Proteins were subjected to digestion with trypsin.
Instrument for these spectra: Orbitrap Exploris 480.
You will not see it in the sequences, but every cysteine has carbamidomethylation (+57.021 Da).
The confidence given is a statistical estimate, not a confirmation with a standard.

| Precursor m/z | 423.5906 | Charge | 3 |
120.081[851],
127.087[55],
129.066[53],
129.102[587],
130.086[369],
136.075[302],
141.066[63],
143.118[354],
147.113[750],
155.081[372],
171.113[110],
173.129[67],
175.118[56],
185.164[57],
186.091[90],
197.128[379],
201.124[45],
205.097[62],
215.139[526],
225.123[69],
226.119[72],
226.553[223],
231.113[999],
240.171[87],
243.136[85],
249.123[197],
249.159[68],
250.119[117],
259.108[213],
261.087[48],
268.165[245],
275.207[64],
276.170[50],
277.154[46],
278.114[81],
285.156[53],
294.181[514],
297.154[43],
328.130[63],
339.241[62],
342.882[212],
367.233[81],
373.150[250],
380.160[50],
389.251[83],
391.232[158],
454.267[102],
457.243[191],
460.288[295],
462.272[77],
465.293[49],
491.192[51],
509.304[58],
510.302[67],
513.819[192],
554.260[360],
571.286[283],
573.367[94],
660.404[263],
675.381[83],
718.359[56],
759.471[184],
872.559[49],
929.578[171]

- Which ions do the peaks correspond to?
  y1+ 147.113 | y2+ 275.207 | y3+ 389.251 | y4+ 460.288 | y5+ 573.367 | y6+ 660.404 | y7+ 759.471 | y8+ 872.559 | y9+ 929.578 | y9++ 465.293 | y10++ 513.819 | y10+++ 342.882 | b2+ 243.136 | y1-H2O+ 129.102 | y1-NH3+ 130.086 | b2-H2O+ 225.123 | a2+ 215.139 | internal-LPG 268.165 | internal-PGIV 367.233 | internal-PGIVS 454.267

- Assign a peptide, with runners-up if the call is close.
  {"ELPGIVSIANKK": "99%"}